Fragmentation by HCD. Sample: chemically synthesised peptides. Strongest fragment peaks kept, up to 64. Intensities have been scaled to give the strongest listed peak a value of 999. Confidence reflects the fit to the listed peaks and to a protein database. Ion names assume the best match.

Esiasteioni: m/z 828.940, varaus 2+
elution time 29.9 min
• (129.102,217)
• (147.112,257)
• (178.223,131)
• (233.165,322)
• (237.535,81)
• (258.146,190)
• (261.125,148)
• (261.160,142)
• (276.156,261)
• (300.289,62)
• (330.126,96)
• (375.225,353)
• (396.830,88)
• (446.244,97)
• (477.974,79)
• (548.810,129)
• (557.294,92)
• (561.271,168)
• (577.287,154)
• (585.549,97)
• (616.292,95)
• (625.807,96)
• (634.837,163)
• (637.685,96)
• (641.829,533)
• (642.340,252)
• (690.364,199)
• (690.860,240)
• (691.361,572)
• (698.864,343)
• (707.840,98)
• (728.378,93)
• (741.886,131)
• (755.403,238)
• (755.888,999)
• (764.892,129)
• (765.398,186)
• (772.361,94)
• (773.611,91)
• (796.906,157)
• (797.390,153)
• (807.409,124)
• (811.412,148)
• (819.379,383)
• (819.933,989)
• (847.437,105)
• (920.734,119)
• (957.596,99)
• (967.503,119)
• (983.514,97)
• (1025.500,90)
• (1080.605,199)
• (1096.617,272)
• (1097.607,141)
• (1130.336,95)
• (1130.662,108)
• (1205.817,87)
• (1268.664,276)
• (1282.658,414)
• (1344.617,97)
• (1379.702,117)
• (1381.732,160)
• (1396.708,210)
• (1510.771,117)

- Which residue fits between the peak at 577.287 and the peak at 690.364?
  The gap is 113.077, which matches leucine or isoleucine (L/I), residue mass 113.084.

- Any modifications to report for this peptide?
  Negative.

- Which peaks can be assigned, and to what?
  y1 147.11
y2 276.16
y3 375.23
y5 577.29
y6 690.36
y8 983.51
y9 1096.62
y9^2+ 548.81
y11 1268.66
y11^2+ 634.84
y12 1396.71
y12^2+ 698.86
y13^2+ 755.40
b2 261.16
b4 446.24
b5 561.27
b8 967.50
b9 1080.61
b11 1282.66
b11^2+ 641.83
b12 1381.73
b12^2+ 691.36
b13 1510.77
b13^2+ 755.89
y1-H2O 129.10
y2-H2O 258.15
y12-NH3 1379.70
a2 233.17
precursor-H2O^2+ 819.93

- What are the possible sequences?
  - FIQGDIRHLSDVEK (prob. 99%)

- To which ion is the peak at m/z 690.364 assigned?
  m/z 690.364 is assigned as y6, that is, the last 6 residues (LSDVEK), charge 1+.

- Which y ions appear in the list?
  y1, y2, y3, y5, y6, y8, y9, y11, y12 and y13.